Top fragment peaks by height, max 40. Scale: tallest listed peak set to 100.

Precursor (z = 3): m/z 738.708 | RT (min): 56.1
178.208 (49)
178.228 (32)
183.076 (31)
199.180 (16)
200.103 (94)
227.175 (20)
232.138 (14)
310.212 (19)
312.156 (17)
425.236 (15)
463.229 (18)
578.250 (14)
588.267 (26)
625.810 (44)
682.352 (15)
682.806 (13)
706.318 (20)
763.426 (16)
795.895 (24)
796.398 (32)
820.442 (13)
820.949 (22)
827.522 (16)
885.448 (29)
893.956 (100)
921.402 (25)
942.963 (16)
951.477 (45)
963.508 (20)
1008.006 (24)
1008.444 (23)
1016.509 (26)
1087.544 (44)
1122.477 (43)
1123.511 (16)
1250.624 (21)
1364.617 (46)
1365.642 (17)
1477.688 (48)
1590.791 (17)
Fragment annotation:
* 463.229 = y4
* 578.250 = y5 +D
* 706.318 = y6 +Q
* 921.402 = y8 +SQ
* 1008.444 = y9 +S
* 1122.477 = y10 +N
* 1364.617 = y11 +K(+114.04)
* 682.806 = y11++
* 1477.688 = y12 +L
* 1590.791 = y13 +L
* 795.895 = y13++
* 893.956 = y15++ +PV
* 951.477 = y16++ +D
* 1008.006 = y17++ +I
* 200.103 = b2 +AQ
* 885.448 = y15-NH3++
* 942.963 = y16-NH3++
* 183.076 = b2-NH3
* 682.352 = b12-NH3++
* 199.180 = int(LL-CO)
* 227.175 = int(LL)
* 310.212 = int(PVL)
* 312.156 = int(DPV)
* 425.236 = int(IDPV)
* 796.398 = y13++ isotope
Leading candidate: AQIDPVLLK(+114.04)NSSQQDNSSR
ID confidence: 99%
Formula: C90H152N30O35 | Order not shown by the fragments: A1-Q2, P5-V6, S12-Q13, N16-R19

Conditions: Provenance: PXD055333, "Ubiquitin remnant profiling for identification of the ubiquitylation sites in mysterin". The biological material was derived from Homo sapiens. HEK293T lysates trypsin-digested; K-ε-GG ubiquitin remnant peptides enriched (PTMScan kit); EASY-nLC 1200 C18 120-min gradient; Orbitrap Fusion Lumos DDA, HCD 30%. Conditions of this sample: strain: HEK293T; material: cells; extract: K-ε-GG ubiquitin remnant peptide enrichment. The digestion used trypsin. Note that the data were acquired on Orbitrap Fusion Lumos with HCD fragmentation.